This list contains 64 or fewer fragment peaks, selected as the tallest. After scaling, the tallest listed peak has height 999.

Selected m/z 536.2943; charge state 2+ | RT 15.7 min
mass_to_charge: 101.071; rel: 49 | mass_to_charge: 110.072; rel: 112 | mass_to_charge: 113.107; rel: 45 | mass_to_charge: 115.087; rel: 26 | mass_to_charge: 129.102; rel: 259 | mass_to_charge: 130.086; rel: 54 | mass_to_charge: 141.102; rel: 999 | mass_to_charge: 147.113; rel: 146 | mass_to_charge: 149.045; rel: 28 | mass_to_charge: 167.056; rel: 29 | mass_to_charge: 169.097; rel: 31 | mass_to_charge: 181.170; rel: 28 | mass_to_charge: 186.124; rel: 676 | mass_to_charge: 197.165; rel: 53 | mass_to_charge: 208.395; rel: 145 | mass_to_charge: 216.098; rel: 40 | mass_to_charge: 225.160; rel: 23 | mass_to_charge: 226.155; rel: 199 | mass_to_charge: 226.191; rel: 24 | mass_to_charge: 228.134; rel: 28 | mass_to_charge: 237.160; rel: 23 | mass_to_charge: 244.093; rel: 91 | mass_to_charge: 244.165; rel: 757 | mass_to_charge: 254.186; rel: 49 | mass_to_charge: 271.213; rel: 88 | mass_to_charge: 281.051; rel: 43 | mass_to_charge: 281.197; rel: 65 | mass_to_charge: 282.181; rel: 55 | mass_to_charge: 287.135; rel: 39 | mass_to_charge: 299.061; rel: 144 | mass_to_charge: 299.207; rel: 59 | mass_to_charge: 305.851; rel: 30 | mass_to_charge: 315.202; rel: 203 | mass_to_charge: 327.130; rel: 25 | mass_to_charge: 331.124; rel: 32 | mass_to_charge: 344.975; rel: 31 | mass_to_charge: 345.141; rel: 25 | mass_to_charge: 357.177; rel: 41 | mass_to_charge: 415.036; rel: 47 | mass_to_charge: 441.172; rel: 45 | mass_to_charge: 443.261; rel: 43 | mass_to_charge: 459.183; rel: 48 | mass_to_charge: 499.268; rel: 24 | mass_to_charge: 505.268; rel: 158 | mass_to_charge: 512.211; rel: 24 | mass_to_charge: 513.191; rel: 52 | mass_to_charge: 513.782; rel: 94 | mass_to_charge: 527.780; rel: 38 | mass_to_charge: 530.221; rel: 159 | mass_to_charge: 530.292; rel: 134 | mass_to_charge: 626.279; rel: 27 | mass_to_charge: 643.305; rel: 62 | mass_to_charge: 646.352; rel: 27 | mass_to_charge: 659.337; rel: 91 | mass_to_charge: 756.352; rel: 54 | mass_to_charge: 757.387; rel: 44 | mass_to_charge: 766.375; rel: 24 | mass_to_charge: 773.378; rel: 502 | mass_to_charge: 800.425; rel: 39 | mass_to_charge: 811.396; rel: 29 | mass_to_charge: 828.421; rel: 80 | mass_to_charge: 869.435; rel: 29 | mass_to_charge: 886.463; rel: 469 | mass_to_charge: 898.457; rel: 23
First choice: (cam)-KLNESQAPK [moderate]; K(cam)LNESQAPK [very low]
Too few site-determining ions to place the modification firmly.
From protein: Immunoglobulin G-binding protein A (spa, P38507)
Taxon: Staphylococcus aureus
Measured neutral mass: 1070.574 Da
Explained peaks for the first candidate: y1 = 147.11, y2 = 244.17, y3 = 315.20, y4 = 443.26, y5 = 530.29, y6 = 659.34, y7 = 773.38, y8 = 886.46, b1 = 186.12, b2 = 299.21, b6 = 757.39, b7 = 828.42, y1-H2O = 129.10, y1-NH3 = 130.09, y2-H2O = 226.16, y7-NH3 = 756.35, y8-NH3 = 869.44, b2-H2O = 281.20, b2-NH3 = 282.18, b7-NH3 = 811.40, a2 = 271.21, a7 = 800.43, parent-NH3++ = 527.78, internal AP-CO = 141.10, internal AP = 169.10, internal SQ = 216.10, internal LN = 228.13, internal NE = 244.09, internal SQA = 287.14, internal ESQ-H2O = 327.13, internal NES = 331.12, internal ESQ = 345.14, internal LNE = 357.18, internal NESQ = 459.18, imm(Q) = 101.07

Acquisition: Biological source: Homo sapiens. The digesting enzyme was trypsin. For these measurements the instrument was Orbitrap Eclipse and fragmentation was done by HCD.